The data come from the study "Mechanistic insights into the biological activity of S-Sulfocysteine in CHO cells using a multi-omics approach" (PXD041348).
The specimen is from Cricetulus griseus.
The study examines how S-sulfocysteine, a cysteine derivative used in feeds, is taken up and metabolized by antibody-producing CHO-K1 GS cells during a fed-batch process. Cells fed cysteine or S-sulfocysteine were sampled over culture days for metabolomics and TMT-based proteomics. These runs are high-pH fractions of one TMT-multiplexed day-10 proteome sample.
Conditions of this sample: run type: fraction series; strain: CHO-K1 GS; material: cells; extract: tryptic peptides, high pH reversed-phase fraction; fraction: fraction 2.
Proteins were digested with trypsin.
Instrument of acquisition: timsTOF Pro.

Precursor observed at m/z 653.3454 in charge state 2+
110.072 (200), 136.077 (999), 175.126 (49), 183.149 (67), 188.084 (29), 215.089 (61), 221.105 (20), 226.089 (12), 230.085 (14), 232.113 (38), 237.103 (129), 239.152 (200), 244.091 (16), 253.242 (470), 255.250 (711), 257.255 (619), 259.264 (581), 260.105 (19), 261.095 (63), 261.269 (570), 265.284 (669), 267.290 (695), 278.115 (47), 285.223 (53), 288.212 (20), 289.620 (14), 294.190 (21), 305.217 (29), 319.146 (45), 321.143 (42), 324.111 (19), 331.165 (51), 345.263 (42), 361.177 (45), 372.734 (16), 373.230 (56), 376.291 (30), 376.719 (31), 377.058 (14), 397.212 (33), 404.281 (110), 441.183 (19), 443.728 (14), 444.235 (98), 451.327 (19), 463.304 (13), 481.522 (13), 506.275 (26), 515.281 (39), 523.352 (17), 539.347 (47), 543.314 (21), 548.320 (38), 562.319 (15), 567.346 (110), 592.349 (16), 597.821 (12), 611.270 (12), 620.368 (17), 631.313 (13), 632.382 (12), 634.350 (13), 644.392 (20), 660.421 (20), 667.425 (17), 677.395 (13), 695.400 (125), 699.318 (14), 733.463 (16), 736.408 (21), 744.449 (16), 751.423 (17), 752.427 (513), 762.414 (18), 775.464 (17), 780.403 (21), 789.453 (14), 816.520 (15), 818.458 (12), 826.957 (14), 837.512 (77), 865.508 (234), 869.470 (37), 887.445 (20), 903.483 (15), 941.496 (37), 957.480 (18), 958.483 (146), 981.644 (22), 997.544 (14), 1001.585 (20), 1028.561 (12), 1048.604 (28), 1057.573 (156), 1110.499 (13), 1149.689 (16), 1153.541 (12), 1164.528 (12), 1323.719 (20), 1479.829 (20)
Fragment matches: 136.077 Imm-Y | 752.427 b4 | 865.508 b5 | 695.400 b3 | 404.281 b1 | 567.346 b2 | 837.512 a5 | 278.115 y2 | 539.347 a2 | 376.291 a1 | 441.183 y3 | 260.105 y2-H2O | 677.395 b3-H2O | 1028.561 b6
First choice: [+304.2071]-VYQGLYC[+57.0215]V (near certain, 98%)
Chemical formula: C54[13C]7H93N11[15N]2O16S | Calculated monoisotopic mass: 1304.6759 Da | Precursor mass error: +0.2 ppm | Explained intensity: 25% | Cleavages seen: 6 of 7 | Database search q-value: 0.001 | From protein: 26S proteasome non-ATPase regulatory subunit 6 (Psmd6, G3HIS0) | Species: Cricetulus griseus | Neutral mass: 1304.676 Da | Order not fixed by the main ion series: C7-V8